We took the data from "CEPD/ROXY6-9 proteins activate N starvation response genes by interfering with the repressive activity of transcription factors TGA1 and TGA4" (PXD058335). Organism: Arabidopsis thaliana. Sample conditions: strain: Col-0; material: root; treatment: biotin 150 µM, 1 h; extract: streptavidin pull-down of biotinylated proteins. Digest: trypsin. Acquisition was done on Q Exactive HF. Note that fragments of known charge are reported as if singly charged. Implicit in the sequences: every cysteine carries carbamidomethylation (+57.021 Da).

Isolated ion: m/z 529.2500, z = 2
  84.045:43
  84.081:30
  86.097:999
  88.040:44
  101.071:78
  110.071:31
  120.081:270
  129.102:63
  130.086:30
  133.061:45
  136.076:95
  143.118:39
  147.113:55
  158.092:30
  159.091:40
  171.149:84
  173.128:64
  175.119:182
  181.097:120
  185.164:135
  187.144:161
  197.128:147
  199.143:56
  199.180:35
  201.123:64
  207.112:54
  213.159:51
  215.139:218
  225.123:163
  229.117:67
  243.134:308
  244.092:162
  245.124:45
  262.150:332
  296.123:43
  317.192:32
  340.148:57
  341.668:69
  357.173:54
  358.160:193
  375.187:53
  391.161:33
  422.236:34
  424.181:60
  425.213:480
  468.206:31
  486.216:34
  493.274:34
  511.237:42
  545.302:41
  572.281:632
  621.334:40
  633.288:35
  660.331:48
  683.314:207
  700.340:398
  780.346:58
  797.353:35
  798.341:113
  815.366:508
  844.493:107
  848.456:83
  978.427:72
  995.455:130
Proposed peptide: (+27.99)-TLDQFYSR
ID confidence: 0.80
Next best: T(+27.99)LDQFYSR, probability 0.10
Precursor neutral mass: 1056.485 Da
Annotation, assuming the first:
Imm-L/I	86.097
y4	572.281
y6	815.366
y3	425.213
y5	700.340
y2	262.150
b2	243.134
Imm-F	120.081
a2	215.139
y5-NH3	683.314
b3	358.160
y1	175.119
b2-H2O	225.123
int. DQ	244.092
y6-NH3	798.341
Imm-Y	136.076
Imm-Q	101.071
y5-H2O 2+	341.668
int. LD	229.117
int. LD-CO	201.123
b3-H2O	340.148
y2-NH3	245.124
Imm-D	88.040
Imm-Q-NH3	84.045
y6-H2O	797.353
b5	633.288
b4	486.216
int. DQF	391.161
b4-H2O	468.206
y1-NH3	158.092